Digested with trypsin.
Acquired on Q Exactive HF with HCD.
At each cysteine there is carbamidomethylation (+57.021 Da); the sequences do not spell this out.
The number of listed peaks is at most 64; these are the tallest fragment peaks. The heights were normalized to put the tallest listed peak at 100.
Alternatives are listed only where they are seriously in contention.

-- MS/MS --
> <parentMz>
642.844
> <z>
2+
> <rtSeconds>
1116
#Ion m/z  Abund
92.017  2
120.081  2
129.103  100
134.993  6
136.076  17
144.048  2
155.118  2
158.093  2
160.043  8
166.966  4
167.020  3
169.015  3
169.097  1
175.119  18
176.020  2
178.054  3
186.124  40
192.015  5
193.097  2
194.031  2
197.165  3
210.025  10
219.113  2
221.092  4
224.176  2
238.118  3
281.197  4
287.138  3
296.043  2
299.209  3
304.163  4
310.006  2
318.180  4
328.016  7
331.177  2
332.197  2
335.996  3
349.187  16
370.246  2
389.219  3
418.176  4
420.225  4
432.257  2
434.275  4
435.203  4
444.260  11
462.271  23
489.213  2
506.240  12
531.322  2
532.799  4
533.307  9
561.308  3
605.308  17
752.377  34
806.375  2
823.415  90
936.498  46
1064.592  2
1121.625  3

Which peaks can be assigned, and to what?
175.119 -> y1 +R, 304.163 -> y2 +E, 435.203 -> y3 +M, 506.240 -> y4 +A, 605.308 -> y5 +V, 752.377 -> y6 +F, 823.415 -> y7 +A, 936.498 -> y8 +I, 1064.592 -> y9 +K, 532.799 -> y9^2, 561.308 -> y10^2 +G, 221.092 -> b2 +YG, 349.187 -> b3 +K, 462.271 -> b4 +I, 533.307 -> b5 +A, 158.093 -> y1-17, 287.138 -> y2-17, 418.176 -> y3-17, 489.213 -> y4-17, 331.177 -> b3-18, 444.260 -> b4-18, 193.097 -> a2, 434.275 -> a4, 186.124 -> internal-GK, 219.113 -> internal-AF, 299.209 -> internal-GKI, 318.180 -> internal-AFV, 332.197 -> internal-IAF, 370.246 -> internal-GKIA, 389.219 -> internal-AFVA, 120.081 -> imm. F, 136.076 -> imm. Y

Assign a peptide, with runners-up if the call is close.
YGKIAFVAMER [0.99]